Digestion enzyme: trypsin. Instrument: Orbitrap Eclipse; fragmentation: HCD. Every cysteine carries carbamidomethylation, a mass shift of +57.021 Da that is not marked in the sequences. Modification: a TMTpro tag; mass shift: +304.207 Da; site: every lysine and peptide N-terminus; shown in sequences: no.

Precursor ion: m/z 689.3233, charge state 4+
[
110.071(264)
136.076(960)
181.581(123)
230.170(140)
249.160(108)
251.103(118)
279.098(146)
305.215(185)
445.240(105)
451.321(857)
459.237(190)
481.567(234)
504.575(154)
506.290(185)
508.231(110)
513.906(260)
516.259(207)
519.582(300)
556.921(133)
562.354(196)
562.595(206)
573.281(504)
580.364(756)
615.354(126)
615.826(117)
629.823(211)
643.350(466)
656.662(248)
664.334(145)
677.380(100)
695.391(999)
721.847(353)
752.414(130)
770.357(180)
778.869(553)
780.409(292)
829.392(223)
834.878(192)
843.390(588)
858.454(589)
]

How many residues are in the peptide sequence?
The peptide has 17 residues.

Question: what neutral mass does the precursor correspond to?
Taking the proton mass 1.00728 off the m/z and then multiplying by 4 gives 2753.264 Da.

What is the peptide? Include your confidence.
1. SNHHHNNIS(ph)DNELYDEK, secure

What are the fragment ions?
451.321 (y1 +K), 580.364 (y2 +E), 695.391 (y3 +D), 858.454 (y4 +Y), 506.290 (b2 +SN), 643.350 (b3 +H), 780.409 (b4 +H), 459.237 (b5 2+ +H), 516.259 (b6 2+ +N), 573.281 (b7 2+ +N), 629.823 (b8 2+ +I), 562.354 (y2-H2O), 677.380 (y3-H2O), 664.334 (b9-H3PO4 2+), 721.847 (b10-H3PO4 2+), 778.869 (b11-H3PO4 2+), 843.390 (b12-H3PO4 2+), 615.354 (a3), 752.414 (a4), 251.103 (internal YD-CO), 279.098 (internal YD), 110.071 (immonium H), 136.076 (immonium Y), 305.215 (whole tag)

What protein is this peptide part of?
Phospholipid-transporting ATPase, putative (PF3D7_1223400, Q8I5I3), residues 846 to 862.

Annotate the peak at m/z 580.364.
At m/z 580.364: y2, corresponding to the last 2 residues (EK), charge 1+.

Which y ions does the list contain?
y1, y2, y3 and y4.